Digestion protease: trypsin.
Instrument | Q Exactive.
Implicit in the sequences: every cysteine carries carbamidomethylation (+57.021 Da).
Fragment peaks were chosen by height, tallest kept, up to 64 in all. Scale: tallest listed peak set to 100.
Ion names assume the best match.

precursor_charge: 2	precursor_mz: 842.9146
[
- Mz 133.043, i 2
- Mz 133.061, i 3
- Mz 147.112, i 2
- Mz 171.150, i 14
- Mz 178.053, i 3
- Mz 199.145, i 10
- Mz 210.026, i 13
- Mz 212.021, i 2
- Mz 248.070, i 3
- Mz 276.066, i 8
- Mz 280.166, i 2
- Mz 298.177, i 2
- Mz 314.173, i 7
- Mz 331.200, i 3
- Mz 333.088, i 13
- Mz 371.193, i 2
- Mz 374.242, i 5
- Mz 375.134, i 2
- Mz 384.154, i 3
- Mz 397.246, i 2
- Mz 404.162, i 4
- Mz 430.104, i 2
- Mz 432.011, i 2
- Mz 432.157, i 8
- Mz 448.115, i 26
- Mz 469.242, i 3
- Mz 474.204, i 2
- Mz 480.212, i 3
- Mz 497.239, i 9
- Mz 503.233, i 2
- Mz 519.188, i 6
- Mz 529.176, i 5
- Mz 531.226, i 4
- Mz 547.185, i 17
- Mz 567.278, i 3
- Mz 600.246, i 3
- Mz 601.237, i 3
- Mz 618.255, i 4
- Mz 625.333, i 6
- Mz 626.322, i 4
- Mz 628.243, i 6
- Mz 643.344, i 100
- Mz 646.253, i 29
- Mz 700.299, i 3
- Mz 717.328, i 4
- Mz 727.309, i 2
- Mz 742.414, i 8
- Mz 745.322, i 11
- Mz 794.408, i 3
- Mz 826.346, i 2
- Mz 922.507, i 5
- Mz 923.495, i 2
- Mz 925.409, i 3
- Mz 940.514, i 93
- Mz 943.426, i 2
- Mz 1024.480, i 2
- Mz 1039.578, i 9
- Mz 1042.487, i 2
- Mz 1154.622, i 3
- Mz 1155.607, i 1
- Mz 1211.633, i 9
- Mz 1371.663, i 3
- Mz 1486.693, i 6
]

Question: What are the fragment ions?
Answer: 147.112 (y1 +K) | 374.242 (y3 +NI) | 643.344 (y6 +PGN[+0.9840]) | 742.414 (y7 +V) | 940.514 (y9 +PT) | 1039.578 (y10 +V) | 1154.622 (y11 +D) | 1211.633 (y12 +G) | 1371.663 (y13 +C) | 1486.693 (y14 +D) | 199.145 (b2 +VV) | 314.173 (b3 +D) | 474.204 (b4 +C) | 531.226 (b5 +G) | 646.253 (b6 +D) | 745.322 (b7 +V) | 943.426 (b9 +PT) | 1042.487 (b10 +V) | 626.322 (y6-NH3) | 922.507 (y9-H2O) | 923.495 (y9-NH3) | 628.243 (b6-H2O) | 727.309 (b7-H2O) | 925.409 (b9-H2O) | 1024.480 (b10-H2O) | 171.150 (a2) | 503.233 (a5) | 618.255 (a6) | 717.328 (a7) | 248.070 (internal-DC-CO) | 276.066 (internal-DC) | 280.166 (internal-VPT-H2O) | 298.177 (internal-VPT) | 333.088 (internal-DCG) | 375.134 (internal-VDC) | 384.154 (internal-PGN[+0.9840]N) | 397.246 (internal-VPTV) | 432.157 (internal-VDCG) | 448.115 (internal-DCGD) | 497.239 (internal-PGN[+0.9840]NI) | 567.278 (internal-PTVPGN[+0.9840]) | 133.043 (imm. C(cam))

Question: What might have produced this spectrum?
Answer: VVDCGDVPTVPGN[+0.9840]NIK
Confidence: very likely, 95%
Alternative assignments: nothing close